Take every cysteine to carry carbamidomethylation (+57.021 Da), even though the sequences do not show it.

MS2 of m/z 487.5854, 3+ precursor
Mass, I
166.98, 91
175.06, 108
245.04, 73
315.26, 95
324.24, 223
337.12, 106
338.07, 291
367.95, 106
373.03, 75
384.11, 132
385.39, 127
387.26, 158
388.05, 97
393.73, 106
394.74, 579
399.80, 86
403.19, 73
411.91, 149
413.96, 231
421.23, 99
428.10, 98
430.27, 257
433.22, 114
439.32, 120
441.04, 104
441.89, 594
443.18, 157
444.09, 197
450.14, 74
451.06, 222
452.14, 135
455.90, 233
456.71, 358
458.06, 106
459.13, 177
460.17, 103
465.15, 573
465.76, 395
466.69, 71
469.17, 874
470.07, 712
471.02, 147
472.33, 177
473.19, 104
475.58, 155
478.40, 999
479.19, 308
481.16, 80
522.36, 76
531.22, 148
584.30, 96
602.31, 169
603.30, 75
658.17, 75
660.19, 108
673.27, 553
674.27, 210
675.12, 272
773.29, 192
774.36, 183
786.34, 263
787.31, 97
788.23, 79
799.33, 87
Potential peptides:
  EGM(ox)NNIIAAIEAAK (0.90)
Modified residues: oxidation on M3
Formula: C61H105N17O22S
Theoretical neutral mass: 1459.7341 Da
Precursor error: +0.2 ppm
Matched intensity: 28%
Bonds covered: 6 of 13
Protein: DNA-binding transcriptional activator EvgA (evgA, P0ACZ6)
Protein's organism: Escherichia coli
Order not shown by the fragments: E1-N5, E11-K14
Ion assignments:
ion	m/z
y7^2	337.12
y8^2	393.73
b7^2	394.74
b8^2	430.27
y9^2	450.14
b9-H2O^2	456.71
b9^2	465.76
b10^2	522.36
y5	531.22
y6	602.31
y6 isotope	603.30
y7	673.27
y7 isotope	674.27
b6	675.12
y8	786.34
y8 isotope	787.31

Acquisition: Sample organism: Escherichia coli. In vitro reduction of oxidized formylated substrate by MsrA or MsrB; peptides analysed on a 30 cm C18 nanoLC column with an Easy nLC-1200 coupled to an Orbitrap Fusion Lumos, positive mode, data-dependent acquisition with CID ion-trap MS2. The proteins were cleaved with trypsin. Fragmentation: CID. Fragments were measured at unit resolution, so match them within 0.5 m/z.